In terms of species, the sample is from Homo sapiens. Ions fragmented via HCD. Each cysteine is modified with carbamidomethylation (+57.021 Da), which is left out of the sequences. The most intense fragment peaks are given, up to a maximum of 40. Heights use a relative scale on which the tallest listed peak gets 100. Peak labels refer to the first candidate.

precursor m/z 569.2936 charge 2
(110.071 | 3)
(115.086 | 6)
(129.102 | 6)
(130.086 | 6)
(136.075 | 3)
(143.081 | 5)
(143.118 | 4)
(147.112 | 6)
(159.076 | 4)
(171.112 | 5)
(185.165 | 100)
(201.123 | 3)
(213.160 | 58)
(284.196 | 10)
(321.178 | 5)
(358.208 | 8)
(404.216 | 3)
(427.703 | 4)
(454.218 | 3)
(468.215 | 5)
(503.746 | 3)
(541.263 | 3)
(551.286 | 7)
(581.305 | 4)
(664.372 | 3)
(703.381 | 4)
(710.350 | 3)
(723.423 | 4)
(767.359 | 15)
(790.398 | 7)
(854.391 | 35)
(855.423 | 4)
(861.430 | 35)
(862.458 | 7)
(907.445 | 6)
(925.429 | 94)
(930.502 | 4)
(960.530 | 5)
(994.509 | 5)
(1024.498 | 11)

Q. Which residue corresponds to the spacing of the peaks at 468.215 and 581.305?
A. The distance between the peaks is 113.090, which fits the residue mass of leucine or isoleucine (L/I), 113.084.

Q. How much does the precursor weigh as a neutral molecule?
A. The expression (m/z − 1.00728) × 2 evaluates to 1136.573 Da.

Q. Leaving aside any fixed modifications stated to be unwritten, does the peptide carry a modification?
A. Yes, the peptide bears oxidation on M8.

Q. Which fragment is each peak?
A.
147.112  y1
321.178  y3
468.215  y4
581.305  y5
710.350  y6
767.359  y7
854.391  y8
427.703  y8^2
925.429  y9
1024.498  y10
213.160  b2
284.196  b3
129.102  y1-H2O
130.086  y1-NH3
404.216  y4-CH4SO
790.398  y8-CH4SO
861.430  y9-CH4SO
454.218  y9-H2O^2
503.746  y10-H2O^2
185.165  a2
143.118  int(VA-CO)
159.076  int(AS)
171.112  int(VA)

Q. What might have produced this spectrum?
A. LVASGELM(ox)SSK
Chance of being right: 99%

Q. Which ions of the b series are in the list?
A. b2 and b3.

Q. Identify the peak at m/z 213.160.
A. Peak at m/z 213.160, assigned b2: the first 2 residues (LV), charge 1+.

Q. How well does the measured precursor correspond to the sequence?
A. Expected m/z 569.2946; deviation -1.8 ppm.